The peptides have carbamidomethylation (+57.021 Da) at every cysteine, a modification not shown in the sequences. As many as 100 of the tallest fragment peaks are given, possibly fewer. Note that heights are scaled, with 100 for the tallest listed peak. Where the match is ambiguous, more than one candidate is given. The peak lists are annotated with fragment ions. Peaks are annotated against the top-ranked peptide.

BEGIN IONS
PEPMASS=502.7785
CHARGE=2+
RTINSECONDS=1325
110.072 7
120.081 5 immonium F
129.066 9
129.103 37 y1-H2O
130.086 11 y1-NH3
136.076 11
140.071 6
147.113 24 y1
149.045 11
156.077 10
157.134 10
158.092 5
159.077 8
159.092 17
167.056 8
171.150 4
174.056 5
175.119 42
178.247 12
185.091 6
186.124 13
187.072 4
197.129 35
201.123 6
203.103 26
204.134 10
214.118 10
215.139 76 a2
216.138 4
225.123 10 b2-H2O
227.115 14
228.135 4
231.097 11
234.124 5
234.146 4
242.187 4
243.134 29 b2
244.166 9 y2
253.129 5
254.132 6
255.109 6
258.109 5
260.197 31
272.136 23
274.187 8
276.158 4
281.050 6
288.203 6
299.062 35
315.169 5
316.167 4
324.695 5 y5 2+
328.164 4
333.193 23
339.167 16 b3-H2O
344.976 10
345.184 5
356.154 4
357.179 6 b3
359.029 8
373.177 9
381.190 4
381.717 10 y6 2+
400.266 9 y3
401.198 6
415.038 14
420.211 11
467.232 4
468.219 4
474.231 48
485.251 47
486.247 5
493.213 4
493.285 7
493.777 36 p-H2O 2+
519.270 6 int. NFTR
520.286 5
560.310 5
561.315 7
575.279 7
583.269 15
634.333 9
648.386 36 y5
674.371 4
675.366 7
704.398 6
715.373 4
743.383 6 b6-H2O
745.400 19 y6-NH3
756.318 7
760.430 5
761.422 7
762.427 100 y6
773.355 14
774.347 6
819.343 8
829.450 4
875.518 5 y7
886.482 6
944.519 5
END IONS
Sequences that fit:
#1 EINFTRPK: 99%
Modifications: none
Elemental formula: C45H73N13O13
Error: -2.6 ppm
Intensity explained: 36%
Precursor neutral mass: 1003.542 Da
Residues whose order the peaks leave open: F4-T5

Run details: The biological material was derived from Moorella thermoacetica ATCC 39073. Recorded for this sample: strain: ATCC 39073. The digesting enzyme was trypsin. The fragmentation method was HCD, and the measurements were made on Orbitrap Fusion Lumos.